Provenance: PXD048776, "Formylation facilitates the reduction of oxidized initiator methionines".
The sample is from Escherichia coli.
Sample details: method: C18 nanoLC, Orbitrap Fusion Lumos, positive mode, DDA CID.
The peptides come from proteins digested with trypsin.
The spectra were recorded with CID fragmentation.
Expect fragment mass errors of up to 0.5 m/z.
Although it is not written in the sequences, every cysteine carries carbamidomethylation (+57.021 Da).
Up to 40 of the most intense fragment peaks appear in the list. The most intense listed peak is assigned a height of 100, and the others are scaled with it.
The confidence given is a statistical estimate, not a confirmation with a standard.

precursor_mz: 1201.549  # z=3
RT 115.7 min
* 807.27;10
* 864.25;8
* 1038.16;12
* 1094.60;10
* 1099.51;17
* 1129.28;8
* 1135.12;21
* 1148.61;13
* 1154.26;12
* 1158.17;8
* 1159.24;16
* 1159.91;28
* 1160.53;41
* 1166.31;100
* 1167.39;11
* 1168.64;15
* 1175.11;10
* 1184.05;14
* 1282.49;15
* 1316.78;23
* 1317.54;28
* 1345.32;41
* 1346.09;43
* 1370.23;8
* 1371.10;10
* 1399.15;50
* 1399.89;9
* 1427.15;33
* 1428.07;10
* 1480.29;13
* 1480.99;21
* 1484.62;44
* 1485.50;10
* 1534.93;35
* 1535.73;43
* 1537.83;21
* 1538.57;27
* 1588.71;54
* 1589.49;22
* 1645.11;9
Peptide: VTNLTDYGCFVEIEEGVEGLVHVSEM[+31.9898]DWTNK
Match confidence: 0.20
Other contenders: VTNLTDYGCFVEIEEGVEGLVHVSEMDW[+31.9898]TNK (confidence 0.15)
Precursor neutral mass: 3601.625 Da
Peak annotations (top candidate): 1370.23 y23^2; 1480.29 y25^2 +YG; 1537.83 y26^2 +D; 1645.11 y28^2 +LT; 1135.12 y29^3 +N; 1168.64 y30^3 +T; 807.27 b7; 864.25 b8 +G; 1158.17 y20-H2O^2; 1154.26 b21-H2O^2